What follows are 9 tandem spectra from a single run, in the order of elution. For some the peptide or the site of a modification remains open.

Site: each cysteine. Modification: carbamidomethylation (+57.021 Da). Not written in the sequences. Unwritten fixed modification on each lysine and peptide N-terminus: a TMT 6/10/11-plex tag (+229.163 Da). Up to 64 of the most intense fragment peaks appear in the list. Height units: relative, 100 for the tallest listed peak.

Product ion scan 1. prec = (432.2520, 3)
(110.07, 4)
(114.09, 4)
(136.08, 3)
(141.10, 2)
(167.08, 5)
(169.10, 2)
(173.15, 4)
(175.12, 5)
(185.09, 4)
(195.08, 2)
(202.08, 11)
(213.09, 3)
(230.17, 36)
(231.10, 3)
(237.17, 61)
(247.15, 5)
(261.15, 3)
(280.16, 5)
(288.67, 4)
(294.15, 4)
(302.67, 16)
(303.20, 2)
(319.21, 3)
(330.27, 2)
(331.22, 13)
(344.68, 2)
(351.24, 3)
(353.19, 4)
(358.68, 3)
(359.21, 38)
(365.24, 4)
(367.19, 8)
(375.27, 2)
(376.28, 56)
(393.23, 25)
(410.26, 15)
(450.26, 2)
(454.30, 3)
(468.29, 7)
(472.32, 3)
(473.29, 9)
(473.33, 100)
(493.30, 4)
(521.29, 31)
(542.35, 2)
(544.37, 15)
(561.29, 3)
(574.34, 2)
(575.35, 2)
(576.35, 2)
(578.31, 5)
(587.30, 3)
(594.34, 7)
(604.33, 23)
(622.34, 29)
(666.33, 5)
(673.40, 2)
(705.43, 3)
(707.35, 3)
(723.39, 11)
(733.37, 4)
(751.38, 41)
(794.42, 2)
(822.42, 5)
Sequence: YQTEAPK
Assignment confidence: near certain
Peak assignments: y1 (376.28) | y2 (473.33) | y2(2+) (237.17) | y3 (544.37) | y4 (673.40) | b1 (393.23) | b2 (521.29) | b3 (622.34) | b4 (751.38) | b5 (822.42) | b3-H2O (604.33) | b4-H2O (733.37) | a1 (365.24) | a2 (493.30) | a3 (594.34) | a4 (723.39) | a5 (794.42) | internal-AP-CO (141.10) | internal-AP (169.10) | internal-TE-H2O (213.09) | internal-TE (231.10) | imm Y (136.08) | cleaved tag (230.17)

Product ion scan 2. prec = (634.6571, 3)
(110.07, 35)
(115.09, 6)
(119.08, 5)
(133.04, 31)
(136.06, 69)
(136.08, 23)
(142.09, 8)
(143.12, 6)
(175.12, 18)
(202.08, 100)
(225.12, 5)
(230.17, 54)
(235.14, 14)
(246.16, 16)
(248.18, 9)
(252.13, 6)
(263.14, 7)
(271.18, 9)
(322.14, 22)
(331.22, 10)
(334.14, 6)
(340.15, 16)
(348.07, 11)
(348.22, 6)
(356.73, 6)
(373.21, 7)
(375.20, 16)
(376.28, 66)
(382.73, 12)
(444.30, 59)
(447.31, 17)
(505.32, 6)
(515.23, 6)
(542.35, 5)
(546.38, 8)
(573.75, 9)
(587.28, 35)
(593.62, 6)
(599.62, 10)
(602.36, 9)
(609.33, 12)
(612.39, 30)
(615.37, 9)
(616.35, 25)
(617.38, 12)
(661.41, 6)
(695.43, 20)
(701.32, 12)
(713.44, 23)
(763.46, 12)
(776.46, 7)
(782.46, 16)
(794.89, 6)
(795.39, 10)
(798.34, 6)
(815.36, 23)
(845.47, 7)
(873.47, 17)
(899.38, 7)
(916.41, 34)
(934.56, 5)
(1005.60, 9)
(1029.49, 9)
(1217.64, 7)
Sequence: TIPATCLTNNPDEAR
Assignment confidence: near certain
Peak assignments: y1 (175.12) | y2 (246.16) | y3 (375.20) | y5 (587.28) | y6 (701.32) | y7 (815.36) | y8 (916.41) | y9 (1029.49) | b1 (331.22) | b2 (444.30) | b4 (612.39) | b5 (713.44) | b6 (873.47) | y7-NH3 (798.34) | y8-NH3 (899.38) | b5-H2O (695.43) | a6 (845.47) | imm C(cam) (133.04) | cleaved tag (230.17)

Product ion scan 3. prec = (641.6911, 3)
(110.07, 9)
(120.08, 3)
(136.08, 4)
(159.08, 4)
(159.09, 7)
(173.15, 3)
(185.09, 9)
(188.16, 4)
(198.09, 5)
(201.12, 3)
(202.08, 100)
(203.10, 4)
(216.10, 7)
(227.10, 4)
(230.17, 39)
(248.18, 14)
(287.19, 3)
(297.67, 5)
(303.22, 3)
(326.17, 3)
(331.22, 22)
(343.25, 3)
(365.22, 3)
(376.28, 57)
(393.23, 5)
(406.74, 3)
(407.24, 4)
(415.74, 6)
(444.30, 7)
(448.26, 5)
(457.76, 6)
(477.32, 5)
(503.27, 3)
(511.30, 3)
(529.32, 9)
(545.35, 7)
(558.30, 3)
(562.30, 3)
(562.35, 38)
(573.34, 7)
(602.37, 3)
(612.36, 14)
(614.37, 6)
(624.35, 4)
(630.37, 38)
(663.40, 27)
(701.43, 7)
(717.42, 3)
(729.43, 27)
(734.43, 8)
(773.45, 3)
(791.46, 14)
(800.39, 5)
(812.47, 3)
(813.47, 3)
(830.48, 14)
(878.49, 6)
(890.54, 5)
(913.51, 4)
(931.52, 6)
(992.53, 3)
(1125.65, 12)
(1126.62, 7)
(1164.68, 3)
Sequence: TPTTVTTNSGATWK
Assignment confidence: near certain
Peak assignments: y1 (376.28) | y2 (562.35) | y3 (663.40) | y4 (734.43) | y5 (791.46) | y6 (878.49) | y7 (992.53) | b1 (331.22) | b3 (529.32) | b4 (630.37) | b5 (729.43) | b6 (830.48) | y4-NH3 (717.42) | y5-H2O (773.45) | b3-H2O (511.30) | b4-H2O (612.36) | b6-H2O (812.47) | b7-H2O (913.51) | a1 (303.22) | a4 (602.37) | a5 (701.43) | internal-TT-H2O (185.09) | internal-TN-H2O (198.09) | internal-TV (201.12) | internal-TT (203.10) | internal-TN (216.10) | imm W (159.09) | cleaved tag (230.17)

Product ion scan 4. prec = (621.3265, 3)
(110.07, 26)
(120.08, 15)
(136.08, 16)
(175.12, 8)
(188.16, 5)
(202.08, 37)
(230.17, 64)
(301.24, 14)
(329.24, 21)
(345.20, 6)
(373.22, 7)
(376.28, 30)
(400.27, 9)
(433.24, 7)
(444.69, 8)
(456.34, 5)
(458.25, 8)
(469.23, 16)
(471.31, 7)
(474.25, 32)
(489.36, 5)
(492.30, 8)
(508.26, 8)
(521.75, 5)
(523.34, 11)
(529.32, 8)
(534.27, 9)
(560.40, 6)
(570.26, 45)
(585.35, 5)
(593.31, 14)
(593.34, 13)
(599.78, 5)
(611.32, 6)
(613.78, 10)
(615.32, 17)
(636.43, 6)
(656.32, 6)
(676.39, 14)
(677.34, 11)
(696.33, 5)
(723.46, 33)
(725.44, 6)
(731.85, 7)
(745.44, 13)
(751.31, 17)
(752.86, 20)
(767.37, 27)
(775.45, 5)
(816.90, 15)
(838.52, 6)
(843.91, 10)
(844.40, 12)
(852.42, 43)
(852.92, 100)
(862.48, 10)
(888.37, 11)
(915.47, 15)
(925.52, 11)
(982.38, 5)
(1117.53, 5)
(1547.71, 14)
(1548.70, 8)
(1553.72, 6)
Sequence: none found

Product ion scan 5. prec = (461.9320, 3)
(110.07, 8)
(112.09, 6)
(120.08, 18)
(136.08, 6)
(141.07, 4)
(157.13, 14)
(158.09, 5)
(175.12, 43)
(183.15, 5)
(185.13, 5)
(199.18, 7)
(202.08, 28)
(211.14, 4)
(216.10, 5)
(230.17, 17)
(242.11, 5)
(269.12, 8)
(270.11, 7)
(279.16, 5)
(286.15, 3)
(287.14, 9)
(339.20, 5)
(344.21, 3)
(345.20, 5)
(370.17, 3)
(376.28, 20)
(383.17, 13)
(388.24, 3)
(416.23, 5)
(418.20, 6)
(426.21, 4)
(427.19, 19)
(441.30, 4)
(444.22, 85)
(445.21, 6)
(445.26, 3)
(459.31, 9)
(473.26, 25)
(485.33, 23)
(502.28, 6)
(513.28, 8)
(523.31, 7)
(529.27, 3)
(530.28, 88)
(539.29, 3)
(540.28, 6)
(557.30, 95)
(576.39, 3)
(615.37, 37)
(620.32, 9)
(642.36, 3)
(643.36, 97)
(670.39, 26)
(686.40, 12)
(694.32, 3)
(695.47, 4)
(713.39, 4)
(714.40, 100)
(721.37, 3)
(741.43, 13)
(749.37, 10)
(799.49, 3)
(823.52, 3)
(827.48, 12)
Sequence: DAGGLAIIGT[Dehydrated]ER
Assignment confidence: toss-up
Also possible: DAGGLAIIGTE[Dehydrated]R [long shot]
Peak assignments (top candidate): y1 (175.12) | y4 (444.22) | y5 (557.30) | y5(2+) (279.16) | y6 (670.39) | y7 (741.43) | b1 (345.20) | b2 (416.23) | b3 (473.26) | b4 (530.28) | b5 (643.36) | b6 (714.40) | b7 (827.48) | y1-NH3 (158.09) | y2-H2O (286.15) | y2-NH3 (287.14) | y3-NH3 (370.17) | y4-H2O (426.21) | y4-NH3 (427.19) | y5-H2O (539.29) | y5-NH3 (540.28) | a2 (388.24) | a3 (445.26) | a4 (502.28) | a5 (615.37) | a6 (686.40) | a7 (799.49) | internal-GT[Dehydrated] (141.07) | internal-LA-CO (157.13) | internal-LA (185.13) | internal-GT[Dehydrated]E (270.11) | imm R-NH3 (112.09) | cleaved tag (230.17)

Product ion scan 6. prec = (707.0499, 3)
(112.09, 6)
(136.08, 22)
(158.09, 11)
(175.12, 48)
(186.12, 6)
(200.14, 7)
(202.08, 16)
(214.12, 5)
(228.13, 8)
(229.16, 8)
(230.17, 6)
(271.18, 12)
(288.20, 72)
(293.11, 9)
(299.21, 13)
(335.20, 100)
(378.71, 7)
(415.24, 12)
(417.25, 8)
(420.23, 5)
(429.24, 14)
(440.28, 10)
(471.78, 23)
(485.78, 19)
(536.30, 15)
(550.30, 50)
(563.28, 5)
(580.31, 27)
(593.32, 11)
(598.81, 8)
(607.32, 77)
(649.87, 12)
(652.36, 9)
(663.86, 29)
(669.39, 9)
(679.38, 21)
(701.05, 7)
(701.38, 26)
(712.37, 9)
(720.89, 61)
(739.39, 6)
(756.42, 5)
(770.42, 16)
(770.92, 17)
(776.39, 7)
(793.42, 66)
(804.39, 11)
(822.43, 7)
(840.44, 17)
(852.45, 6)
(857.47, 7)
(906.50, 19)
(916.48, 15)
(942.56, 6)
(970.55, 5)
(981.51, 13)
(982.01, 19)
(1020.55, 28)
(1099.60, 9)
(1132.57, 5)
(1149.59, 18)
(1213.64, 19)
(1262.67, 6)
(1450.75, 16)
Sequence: unidentified

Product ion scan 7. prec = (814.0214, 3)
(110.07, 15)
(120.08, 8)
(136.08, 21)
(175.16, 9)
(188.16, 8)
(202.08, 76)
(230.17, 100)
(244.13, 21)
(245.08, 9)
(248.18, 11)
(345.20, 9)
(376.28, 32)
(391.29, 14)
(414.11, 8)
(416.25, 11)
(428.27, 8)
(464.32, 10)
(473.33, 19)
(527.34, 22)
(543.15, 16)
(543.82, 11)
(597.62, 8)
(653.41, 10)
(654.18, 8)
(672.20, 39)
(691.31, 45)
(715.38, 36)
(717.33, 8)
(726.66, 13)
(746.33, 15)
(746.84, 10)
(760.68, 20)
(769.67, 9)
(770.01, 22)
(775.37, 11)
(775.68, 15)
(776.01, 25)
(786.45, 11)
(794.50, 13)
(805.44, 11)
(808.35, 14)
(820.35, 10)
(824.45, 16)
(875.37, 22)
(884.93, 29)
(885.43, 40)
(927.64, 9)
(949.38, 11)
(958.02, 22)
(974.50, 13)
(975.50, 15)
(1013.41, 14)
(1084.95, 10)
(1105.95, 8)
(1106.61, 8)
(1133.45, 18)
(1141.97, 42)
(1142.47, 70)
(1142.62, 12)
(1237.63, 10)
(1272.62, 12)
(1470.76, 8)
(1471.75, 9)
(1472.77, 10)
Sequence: WCDEELAKYDEEEED + a sodium ion in place of a proton (+21.982 Da) (site open)
Assignment confidence: very likely
Peak assignments: y3 (414.11) | y4 (543.15) | y5 (672.20) | y12(2+) (875.37) | b1 (416.25) | b3 (691.31) | b4 (820.35) | b10(2+) (884.93) | y5-H2O (654.18) | precursor-NH3(3+) (808.35) | imm Y (136.08) | cleaved tag (230.17) | b10(2+) M+1 (885.43)

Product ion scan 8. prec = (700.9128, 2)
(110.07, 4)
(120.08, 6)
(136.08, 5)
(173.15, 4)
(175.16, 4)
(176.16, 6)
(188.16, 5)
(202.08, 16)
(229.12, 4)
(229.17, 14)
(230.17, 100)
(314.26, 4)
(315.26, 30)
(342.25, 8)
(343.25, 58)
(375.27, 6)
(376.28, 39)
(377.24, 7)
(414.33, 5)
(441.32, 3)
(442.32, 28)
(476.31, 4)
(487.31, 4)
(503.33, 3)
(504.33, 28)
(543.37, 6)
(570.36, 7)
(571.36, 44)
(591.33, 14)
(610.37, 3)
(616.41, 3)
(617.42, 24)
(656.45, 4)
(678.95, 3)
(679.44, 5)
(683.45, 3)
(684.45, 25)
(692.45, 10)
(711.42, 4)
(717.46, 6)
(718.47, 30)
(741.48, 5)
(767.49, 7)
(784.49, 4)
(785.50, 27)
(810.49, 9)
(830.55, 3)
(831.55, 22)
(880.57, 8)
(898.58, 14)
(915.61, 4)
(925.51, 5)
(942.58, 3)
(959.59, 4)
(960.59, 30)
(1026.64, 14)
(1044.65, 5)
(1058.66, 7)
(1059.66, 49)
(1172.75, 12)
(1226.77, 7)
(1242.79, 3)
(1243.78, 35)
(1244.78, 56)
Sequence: FVN[Deamidated]VTSFK
Assignment confidence: very likely
Peak assignments: y1 (376.28) | y3 (610.37) | y4 (711.42) | y5 (810.49) | y6 (925.51) | b1 (377.24) | b2 (476.31) | b3 (591.33) | imm F (120.08) | cleaved tag (230.17)

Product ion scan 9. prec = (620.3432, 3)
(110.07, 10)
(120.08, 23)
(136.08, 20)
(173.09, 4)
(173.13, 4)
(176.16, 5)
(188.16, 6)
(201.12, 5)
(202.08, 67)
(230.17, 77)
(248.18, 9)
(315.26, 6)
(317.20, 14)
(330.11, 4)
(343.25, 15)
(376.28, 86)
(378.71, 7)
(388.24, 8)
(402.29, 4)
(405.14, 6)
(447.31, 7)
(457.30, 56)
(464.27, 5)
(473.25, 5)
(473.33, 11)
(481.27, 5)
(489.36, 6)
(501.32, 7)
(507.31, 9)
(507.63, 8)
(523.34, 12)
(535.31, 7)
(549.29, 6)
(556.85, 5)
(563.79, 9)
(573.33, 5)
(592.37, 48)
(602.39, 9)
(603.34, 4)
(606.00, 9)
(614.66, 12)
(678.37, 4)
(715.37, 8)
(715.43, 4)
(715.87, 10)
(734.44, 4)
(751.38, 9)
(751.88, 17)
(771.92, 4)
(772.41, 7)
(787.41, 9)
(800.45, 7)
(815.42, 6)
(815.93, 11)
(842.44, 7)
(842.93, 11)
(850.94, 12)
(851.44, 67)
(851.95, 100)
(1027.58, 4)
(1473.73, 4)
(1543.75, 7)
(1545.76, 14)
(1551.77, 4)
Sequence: SIAAGLMTENPFK + a sodium ion in place of a proton (+21.982 Da) (site open)
Assignment confidence: very likely
Peak assignments: y1 (376.28) | y2 (523.34) | y4 (734.44) | y11(2+) (715.37) | y12(2+) (771.92) | b1 (317.20) | b3 (501.32) | y3-H2O (602.39) | a2 (402.29) | a3 (473.33) | precursor-NH3(3+) (614.66) | imm F (120.08) | cleaved tag (230.17) | y11(2+) M+1 (715.87) | y12(2+) M+1 (772.41)

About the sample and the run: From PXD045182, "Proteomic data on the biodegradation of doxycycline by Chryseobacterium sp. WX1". Biological source: Chryseobacterium sp. P567. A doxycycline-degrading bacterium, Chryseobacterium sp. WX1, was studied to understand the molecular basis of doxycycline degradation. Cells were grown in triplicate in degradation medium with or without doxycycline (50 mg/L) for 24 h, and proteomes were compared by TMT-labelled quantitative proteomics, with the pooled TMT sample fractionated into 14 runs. Experimental condition: strain: WX1; material: cells; time: 24 h; medium: doxycycline degradation medium. Proteolytic enzyme: trypsin. Instrument: Orbitrap Exploris 480, HCD.